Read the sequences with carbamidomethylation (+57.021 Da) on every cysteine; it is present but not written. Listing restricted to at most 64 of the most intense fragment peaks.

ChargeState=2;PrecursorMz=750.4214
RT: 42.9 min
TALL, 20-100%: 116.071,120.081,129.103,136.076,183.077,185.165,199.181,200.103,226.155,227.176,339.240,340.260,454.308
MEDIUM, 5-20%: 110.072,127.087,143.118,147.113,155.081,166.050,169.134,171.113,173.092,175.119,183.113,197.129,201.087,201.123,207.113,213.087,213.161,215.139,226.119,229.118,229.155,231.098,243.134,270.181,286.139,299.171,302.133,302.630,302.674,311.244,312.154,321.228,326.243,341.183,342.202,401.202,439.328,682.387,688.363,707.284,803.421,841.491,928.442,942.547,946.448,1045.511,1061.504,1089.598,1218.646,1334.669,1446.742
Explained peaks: [(116.071, "y1"), (120.081, "F immonium"), (199.181, "a2"), (227.176, "b2"), (229.155, "y2"), (326.243, "LLV internal"), (339.240, "y3-H2O"), (340.260, "b3"), (341.183, "DPK internal"), (342.202, "LVE internal"), (439.328, "b4"), (454.308, "y4"), (803.421, "y7"), (1061.504, "y9")]
Potential peptides:
#1 LLLVEESFDPKLP	near certain
Modifications: none; Monoisotopic mass: 1498.8283 Da; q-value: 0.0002; Protein's organism: Echinococcus multilocularis; Measured neutral mass: 1498.828 Da

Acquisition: Sample: Echinococcus multilocularis. Sample conditions: material: metacestode vesicle tissue; method: nanoLC C18, Q Exactive, data-dependent label-free. Enzymatic digestion was performed using trypsin. These are HCD spectra.